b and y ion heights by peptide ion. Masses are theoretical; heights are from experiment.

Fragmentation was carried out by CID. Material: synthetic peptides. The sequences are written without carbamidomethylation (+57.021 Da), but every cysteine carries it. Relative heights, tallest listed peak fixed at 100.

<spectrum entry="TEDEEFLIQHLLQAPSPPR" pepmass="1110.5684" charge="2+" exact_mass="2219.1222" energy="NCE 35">
<mz>1990.039 1948.965 1875.012 1851.912 1764.880 1745.970 1667.828 1616.927 1596.790 1469.859 1468.732 1356.775 1355.648 1243.691 1242.564 1115.632 1105.505 1060.045 1023.513 995.523 978.573 977.446 938.010 926.460 882.944 873.489 865.489 864.362 834.417 752.405 751.278 735.433 678.891 624.346 622.349 621.786 604.210 558.320 553.309 475.167 456.257 369.224 346.124</mz>
<i>1 1 1 6 1 1 33 5 35 36 25 67 32 100 20 20 1 1 1 18 47 9 22 1 1 9 70 12 1 41 5 14 2 52 2 1 4 1 47 3 3 9 2</i>
<ann>"y17" "b17" "y16" "b16" "b15" "y15" "b14" "y14" "b13" "y13" "b12" "y12" "b11" "y11" "b10" "y10" "b9" "y18^2" "b18^2" "y17^2" "y9" "b8" "y16^2" "b16^2" "b15^2" "y15^2" "y8" "b7" "b14^2" "y7" "b6" "y13^2" "y12^2" "y6" "y11^2" "b10^2" "b5" "y10^2" "y5" "b4" "y4" "y3" "b3"</ann>
</spectrum>

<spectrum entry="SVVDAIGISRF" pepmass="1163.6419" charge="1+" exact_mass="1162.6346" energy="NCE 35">
<mz>1076.610 998.563 977.541 878.473 842.462 763.446 755.430 692.409 642.346 585.324 579.325 522.303 472.240 409.219 401.203 322.187</mz>
<i>1 9 1 3 1 100 1 2 2 1 2 1 1 1 1 1</i>
<ann>"y10" "b10" "y9" "y8" "b9" "y7" "b8" "y6" "b7" "b6" "y5" "y4" "b5" "y3" "b4" "y2"</ann>
</spectrum>

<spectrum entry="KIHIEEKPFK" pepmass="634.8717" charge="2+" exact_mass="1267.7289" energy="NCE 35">
<mz>1140.641 1122.631 1027.557 975.562 890.498 878.509 777.414 750.414 648.372 621.372 570.824 561.819 519.329 514.282 492.329 445.753 439.758 391.234 389.211 379.245 324.689 311.190 294.181 242.186</mz>
<i>11 9 24 2 38 29 33 25 11 12 65 20 27 100 19 1 1 26 1 9 1 1 3 2</i>
<ann>"y9" "b9" "y8" "b8" "y7" "b7" "y6" "b6" "y5" "b5" "y9^2" "b9^2" "y4" "y8^2" "b4" "y7^2" "b7^2" "y3" "y6^2" "b3" "y5^2" "b5^2" "y2" "b2"</ann>
</spectrum>

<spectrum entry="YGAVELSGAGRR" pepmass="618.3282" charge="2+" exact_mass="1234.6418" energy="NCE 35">
<mz>1072.586 1061.537 1015.564 944.527 905.436 848.415 845.459 777.378 720.356 716.416 633.324 603.332 536.797 531.272 520.240 516.300 508.286 472.767 459.279 423.233 391.198 388.242 358.712 331.220 302.170 292.129 221.092 175.119</mz>
<i>2 100 1 7 1 6 31 3 3 60 8 67 53 6 24 39 36 32 13 19 15 12 91 3 5 92 73 12</i>
<ann>"y11" "b11" "y10" "y9" "b10" "b9" "y8" "b8" "b7" "y7" "b6" "y6" "y11^2" "b11^2" "b5" "y5" "y10^2" "y9^2" "y4" "y8^2" "b4" "y3" "y7^2" "y2" "y6^2" "b3" "b2" "y1"</ann>
</spectrum>

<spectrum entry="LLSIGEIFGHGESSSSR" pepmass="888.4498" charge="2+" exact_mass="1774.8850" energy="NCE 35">
<mz>1662.808 1601.781 1549.724 1514.749 1462.692 1427.717 1349.608 1340.684 1292.587 1253.652 1163.544 1124.610 1067.588 1050.460 930.529 903.391 873.508 846.370 831.908 775.366 757.878 731.850 726.440 714.362 709.311 675.308 652.290 646.797 627.330 613.356 582.276 534.298 525.734 523.247 484.313 452.199 436.215 427.292 423.689 349.183 314.207 262.151</mz>
<i>1 2 7 1 3 2 40 4 12 17 34 5 28 100 3 78 5 37 9 63 2 25 4 1 51 18 8 3 1 7 3 1 2 18 1 1 4 1 1 2 3 1</i>
<ann>"y16" "b16" "y15" "b15" "y14" "b14" "y13" "b13" "y12" "b12" "y11" "b11" "b10" "y10" "b9" "y9" "b8" "y8" "y16^2" "y15^2" "b15^2" "y14^2" "b7" "b14^2" "y7" "y13^2" "y6" "y12^2" "b12^2" "b6" "y11^2" "b10^2" "y10^2" "y5" "b5" "y9^2" "y4" "b4" "y8^2" "y3" "b3" "y2"</ann>
</spectrum>

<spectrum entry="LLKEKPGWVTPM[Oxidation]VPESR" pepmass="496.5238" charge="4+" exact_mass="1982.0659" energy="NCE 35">
<mz>1152.678 1051.630 952.561 932.451 861.468 831.403 766.482 750.387 748.421 734.350 709.461 698.886 686.340 637.814 625.369 624.001 612.408 609.303 603.659 587.315 586.307 576.842 574.648 531.634 516.263 499.283 488.246 484.313 466.729 466.260 417.248 416.205 391.194 355.270 355.234 351.215 318.192 306.708 294.161 262.151 256.166 244.627 237.158 227.175 204.807 196.100 178.139 175.119</mz>
<i>1 1 1 1 1 1 1 4 45 1 1 100 1 2 3 2 1 1 2 9 1 8 1 1 1 1 83 6 71 71 6 2 5 1 1 1 1 1 2 3 1 30 1 1 1 1 1 1</i>
<ann>"b10" "b9" "b8" "y8" "b15^2" "y7" "b7" "y13^2" "b13^2" "y6" "b6" "b12^2" "y12^2" "y11^2" "b11^2" "y16^3" "b5" "y10^2" "b16^3" "y5" "y15^3" "b10^2" "b15^3" "b14^3" "y9^2" "b13^3" "y4" "b4" "y8^2" "b12^3" "b11^3" "y7^2" "y3" "b3" "b6^2" "b9^3" "b8^3" "b5^2" "y5^2" "y2" "b7^3" "y4^2" "b6^3" "b2" "b5^3" "y3^2" "b3^2" "y1"</ann>
</spectrum>

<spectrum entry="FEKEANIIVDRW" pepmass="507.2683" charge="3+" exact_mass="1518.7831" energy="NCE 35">
<mz>1115.584 1044.572 986.542 945.504 915.505 832.420 801.462 719.336 688.378 686.865 658.354 622.343 605.293 580.303 575.294 558.296 534.256 522.790 493.775 476.225 473.256 458.256 416.714 405.213 401.235 361.198 360.172 344.692 303.150 288.150 277.118 205.097 203.110 181.103</mz>
<i>1 1 1 2 1 34 1 10 29 2 7 8 2 1 100 1 1 2 1 19 29 1 35 4 2 1 3 14 1 4 2 2 1 1</i>
<ann>"y9" "b9" "y8" "b8" "y7" "b7" "y6" "b6" "y5" "y11^2" "b11^2" "y10^2" "b5" "b10^2" "y4" "y9^2" "b4" "b9^2" "y8^2" "y3" "b8^2" "y7^2" "b7^2" "b3" "y6^2" "y2" "b6^2" "y5^2" "b5^2" "y4^2" "b2" "y1" "b3^2" "y2^2"</ann>
</spectrum>

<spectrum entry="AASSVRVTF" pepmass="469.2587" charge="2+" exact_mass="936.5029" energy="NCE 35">
<mz>866.473 795.436 772.431 708.404 671.383 621.372 572.315 522.303 433.740 416.214 398.222 386.719 366.202 354.706 336.195 317.146 311.190 267.134 230.114 166.086 143.081</mz>
<i>1 100 100 43 42 32 19 57 7 19 91 62 9 1 1 5 2 34 14 50 14</i>
<ann>"y8" "y7" "b8" "y6" "b7" "y5" "b6" "y4" "y8^2" "b5" "y7^2" "b8^2" "y3" "y6^2" "b7^2" "b4" "y5^2" "y2" "b3" "y1" "b2"</ann>
</spectrum>

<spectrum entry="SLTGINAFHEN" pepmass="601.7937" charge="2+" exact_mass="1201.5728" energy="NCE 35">
<mz>1070.526 1002.464 941.484 901.416 844.395 804.425 731.311 657.357 617.268 586.320 558.278 546.231 535.767 501.736 472.277 471.246 451.212 422.701 399.162 359.193 302.171 262.103 201.123</mz>
<i>5 40 7 33 10 7 70 13 19 10 3 31 6 100 16 1 1 1 21 4 10 2 5</i>
<ann>"b10" "y9" "b9" "y8" "y7" "b8" "y6" "b7" "y5" "b6" "y10^2" "y4" "b10^2" "y9^2" "b5" "b9^2" "y8^2" "y7^2" "y3" "b4" "b3" "y2" "b2"</ann>
</spectrum>

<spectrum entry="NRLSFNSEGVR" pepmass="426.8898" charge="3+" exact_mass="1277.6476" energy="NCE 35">
<mz>819.411 808.395 732.379 661.326 618.336 582.810 552.775 547.283 504.759 503.241 474.730 471.267 460.251 448.217 410.209 404.701 384.235 366.693 331.209 331.167 309.672 274.187 274.145 271.151 236.137 230.629 175.119 166.108 136.079</mz>
<i>2 1 15 8 27 1 5 39 5 4 50 18 38 3 30 6 7 39 100 100 5 20 20 6 3 2 5 1 1</i>
<ann>"b7" "y7" "b6" "y6" "b5" "y10^2" "b10^2" "y5" "y9^2" "b9^2" "b8^2" "b4" "y4" "y8^2" "b7^2" "y7^2" "b3" "b6^2" "y3" "y6^2" "b5^2" "y2" "y5^2" "b2" "b4^2" "y4^2" "y1" "y3^2" "b2^2"</ann>
</spectrum>